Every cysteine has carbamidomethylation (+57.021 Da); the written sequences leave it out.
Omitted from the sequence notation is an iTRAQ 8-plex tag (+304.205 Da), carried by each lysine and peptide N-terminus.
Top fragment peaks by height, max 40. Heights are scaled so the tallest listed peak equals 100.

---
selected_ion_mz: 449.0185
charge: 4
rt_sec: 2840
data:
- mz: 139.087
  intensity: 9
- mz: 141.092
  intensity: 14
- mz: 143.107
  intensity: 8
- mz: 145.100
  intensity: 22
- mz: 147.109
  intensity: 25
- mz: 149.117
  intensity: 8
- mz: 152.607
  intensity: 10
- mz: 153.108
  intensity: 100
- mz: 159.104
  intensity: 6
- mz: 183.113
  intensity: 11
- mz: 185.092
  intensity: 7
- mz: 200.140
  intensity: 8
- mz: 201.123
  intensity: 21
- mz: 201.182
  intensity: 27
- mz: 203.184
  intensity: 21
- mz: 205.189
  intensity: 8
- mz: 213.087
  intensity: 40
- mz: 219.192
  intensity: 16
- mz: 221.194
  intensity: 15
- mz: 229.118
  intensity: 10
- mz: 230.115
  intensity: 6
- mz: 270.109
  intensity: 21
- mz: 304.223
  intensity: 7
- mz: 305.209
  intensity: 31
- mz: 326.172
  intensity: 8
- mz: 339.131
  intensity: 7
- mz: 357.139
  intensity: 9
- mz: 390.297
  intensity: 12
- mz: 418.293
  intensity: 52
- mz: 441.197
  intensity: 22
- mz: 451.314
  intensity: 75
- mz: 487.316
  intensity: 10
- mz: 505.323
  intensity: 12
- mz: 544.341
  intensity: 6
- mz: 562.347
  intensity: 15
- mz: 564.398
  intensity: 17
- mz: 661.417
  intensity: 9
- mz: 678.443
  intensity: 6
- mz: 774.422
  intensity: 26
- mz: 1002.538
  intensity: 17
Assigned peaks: 451.314 [y(1) +K], 564.398 [y(2) +L], 678.443 [y(3) +N], 418.293 [b(1) +I], 505.323 [b(2) +S], 562.347 [b(3) +G], 774.422 [b(5) +PD], 1002.538 [b(7) +LD], 661.417 [y(3)-17], 487.316 [b(2)-18], 544.341 [b(3)-18], 390.297 [a(1)], 270.109 [GPD internal], 357.139 [SGPD internal], 441.197 [PDLD internal], 305.209 [intact tag]
Interpretation: ISGPDLDLNLK
Est. probability: 0.99
Mass error: -5.9 ppm | Bond coverage: 8 of 10 | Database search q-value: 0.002 | Source protein: AHNAK nucleoprotein (AHNAK, A0A452EQJ4) | Taxon: Capra hircus

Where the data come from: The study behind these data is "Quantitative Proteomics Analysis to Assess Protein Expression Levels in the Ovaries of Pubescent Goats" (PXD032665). The sample originates from Capra hircus. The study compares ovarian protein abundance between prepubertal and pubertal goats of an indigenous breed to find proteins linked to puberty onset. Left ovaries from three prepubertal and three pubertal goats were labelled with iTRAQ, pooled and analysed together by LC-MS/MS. Sample conditions: strain: Anhui white goat; material: ovary; itraq mix: prepubertal and pubertal ovaries. Proteins were subjected to digestion with trypsin. The experiment used Q Exactive HF as its mass spectrometer.